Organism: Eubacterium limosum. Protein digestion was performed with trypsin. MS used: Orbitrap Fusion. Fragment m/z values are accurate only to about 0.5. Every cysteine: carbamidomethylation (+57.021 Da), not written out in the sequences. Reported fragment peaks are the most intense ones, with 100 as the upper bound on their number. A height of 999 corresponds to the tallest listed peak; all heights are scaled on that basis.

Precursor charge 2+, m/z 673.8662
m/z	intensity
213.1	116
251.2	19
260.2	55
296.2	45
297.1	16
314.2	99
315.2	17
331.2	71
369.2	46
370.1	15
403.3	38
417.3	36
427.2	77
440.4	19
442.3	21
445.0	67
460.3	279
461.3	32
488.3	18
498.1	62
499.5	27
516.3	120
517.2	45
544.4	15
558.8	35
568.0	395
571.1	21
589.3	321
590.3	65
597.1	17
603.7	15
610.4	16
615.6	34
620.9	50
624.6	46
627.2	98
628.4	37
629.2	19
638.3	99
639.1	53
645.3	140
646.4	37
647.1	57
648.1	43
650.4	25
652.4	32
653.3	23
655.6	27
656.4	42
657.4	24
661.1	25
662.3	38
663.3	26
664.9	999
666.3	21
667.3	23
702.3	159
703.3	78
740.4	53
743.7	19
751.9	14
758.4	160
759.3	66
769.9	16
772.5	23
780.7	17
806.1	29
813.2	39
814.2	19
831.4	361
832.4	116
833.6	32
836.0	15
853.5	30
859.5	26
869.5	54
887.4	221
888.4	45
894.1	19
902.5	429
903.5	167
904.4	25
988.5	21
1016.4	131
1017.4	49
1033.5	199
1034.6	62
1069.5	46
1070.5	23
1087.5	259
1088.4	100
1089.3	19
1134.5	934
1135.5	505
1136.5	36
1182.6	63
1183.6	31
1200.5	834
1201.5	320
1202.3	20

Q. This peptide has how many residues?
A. Residue count: 12.

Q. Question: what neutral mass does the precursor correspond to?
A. The value is 1345.718 Da, the product of (m/z − 1.00728) and 2.

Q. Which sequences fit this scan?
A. VITMAELEEAIK
Assignment confidence: 99%

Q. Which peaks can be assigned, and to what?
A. y2+ 260.2, y3+ 331.2, y4+ 460.3, y5+ 589.3, y6+ 702.3, y7+ 831.4, y8+ 902.5, y9+ 1033.5, y10+ 1134.5, y10++ 568.0, b2+ 213.1, b3+ 314.2, b5+ 516.3, b6+ 645.3, b7+ 758.4, b8+ 887.4, b9+ 1016.4, b10+ 1087.5, b11+ 1200.5, b3-H2O+ 296.2, b4-H2O+ 427.2, b6-H2O+ 627.2, b7-H2O+ 740.4, b10-H2O+ 1069.5, b11-H2O+ 1182.6, a4+ 417.3, a8+ 859.5, a9+ 988.5, prec-H2O++ 664.9, y4+ 13C 461.3, y5+ 13C 590.3, b6-H2O+ 13C 628.4, b6+ 13C 646.4, y6+ 13C 703.3, b7+ 13C 759.3, y7+ 13C 832.4, b8+ 13C 888.4, y8+ 13C 903.5, b9+ 13C 1017.4, y9+ 13C 1034.6, b10-H2O+ 13C 1070.5, b10+ 13C 1088.4, y10+ 13C 1135.5, b11-H2O+ 13C 1183.6, b11+ 13C 1201.5

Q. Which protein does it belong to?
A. ATP-dependent zinc metalloprotease FtsH (ftsH, A0AAC9QTL7), residues 391 to 402.

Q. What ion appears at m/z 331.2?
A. The ion y3+ accounts for m/z 331.2: the last 3 residues (AIK), charge 1+.

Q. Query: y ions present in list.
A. y2, y3, y4, y5, y6, y7, y8, y9 and y10.